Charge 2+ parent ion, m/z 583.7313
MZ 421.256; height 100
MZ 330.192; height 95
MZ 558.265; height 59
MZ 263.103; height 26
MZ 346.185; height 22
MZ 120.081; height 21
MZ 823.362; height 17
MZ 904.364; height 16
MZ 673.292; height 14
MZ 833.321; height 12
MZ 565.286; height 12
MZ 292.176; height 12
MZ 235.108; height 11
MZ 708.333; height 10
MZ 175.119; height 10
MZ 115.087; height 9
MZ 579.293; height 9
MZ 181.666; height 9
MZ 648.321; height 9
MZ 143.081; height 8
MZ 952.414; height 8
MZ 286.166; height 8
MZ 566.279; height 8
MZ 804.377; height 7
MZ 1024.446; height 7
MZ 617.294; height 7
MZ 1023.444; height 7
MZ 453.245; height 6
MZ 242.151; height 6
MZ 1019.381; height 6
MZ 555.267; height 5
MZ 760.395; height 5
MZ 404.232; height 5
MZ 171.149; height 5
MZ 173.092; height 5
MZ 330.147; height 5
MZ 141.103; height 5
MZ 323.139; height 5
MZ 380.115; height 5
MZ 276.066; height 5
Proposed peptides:
1. FDAC[Carbamidomethyl]DPDGNR: 99%
PTMs: carbamidomethylation on C4
Elemental formula: C46H67N15O19S
Calculated mass: 1165.4458 Da
Mass error: +1.9 ppm
Explained intensity: 33%
Backbone bonds with an ion: 7 of 9
Explained peaks:
120.081: immonium F
175.119: y1
235.108: a2
263.103: b2
346.185: y3
558.265: y5
673.292: y6
833.321: y7
904.364: y8
1019.381: y9
Probably mixed in: AAAEDEEQFR (2+, m/z 583.26): b2 143.081, y4 579.293, y5 708.333, y6 823.362, y8 1023.444

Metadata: The sample originates from Mycobacterium tuberculosis H37Rv. Protease for the digest: trypsin. MS/MS acquired on Orbitrap Eclipse.